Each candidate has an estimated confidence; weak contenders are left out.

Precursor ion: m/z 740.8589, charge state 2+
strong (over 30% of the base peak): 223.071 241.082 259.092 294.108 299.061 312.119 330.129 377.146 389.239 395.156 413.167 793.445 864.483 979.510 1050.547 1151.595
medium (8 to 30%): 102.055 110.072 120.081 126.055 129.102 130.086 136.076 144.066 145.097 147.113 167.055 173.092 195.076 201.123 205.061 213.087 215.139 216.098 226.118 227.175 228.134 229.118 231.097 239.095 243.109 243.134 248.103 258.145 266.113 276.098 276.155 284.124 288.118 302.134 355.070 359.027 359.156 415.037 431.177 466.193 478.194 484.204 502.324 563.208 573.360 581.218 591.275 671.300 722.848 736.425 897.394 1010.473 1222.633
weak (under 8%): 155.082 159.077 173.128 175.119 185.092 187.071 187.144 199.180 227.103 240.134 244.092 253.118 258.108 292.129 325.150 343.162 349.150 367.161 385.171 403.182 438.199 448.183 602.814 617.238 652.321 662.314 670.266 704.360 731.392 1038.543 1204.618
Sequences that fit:
- [+42.0106]-ESATADAGYAILEK: good
Mods: acetylation on the N-terminus
Elemental formula: C64H101N15O25
Intensity explained: 61%
Precursor neutral mass: 1479.703 Da
Labelled peaks:
102.055: immonium E
129.102: y1-H2O
130.086: y1-NH3
136.076: immonium Y
144.066: a1
145.097: internal-AT-CO
147.113: y1
155.082: internal-AT-H2O
159.077: internal-SA
173.092: internal-AT
187.071: internal-AD
199.180: internal-IL-CO
215.139: internal-LE-CO
227.175: internal-IL
231.097: a2
241.082: b2-H2O
243.134: internal-LE
244.092: internal-DAG
258.108: internal-ADA
258.145: y2-H2O
259.092: b2
276.155: y2
288.118: internal-TAD
292.129: internal-AGY
302.134: a3
312.119: b3-H2O
330.129: b3
359.156: internal-ATAD
389.239: y3
403.182: a4
413.167: b4-H2O
431.177: b4
484.204: b5-H2O
502.324: y4
573.360: y5
602.814: y12-H2O++
617.238: b6
670.266: b7-H2O
736.425: y6
793.445: y7
864.483: y8
979.510: y9
1050.547: y10
1151.595: y11
1204.618: y12-H2O
1222.633: y12

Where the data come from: Organism(s): Homo sapiens. Protein cleavage by trypsin. The technique used to fragment the peptides was HCD.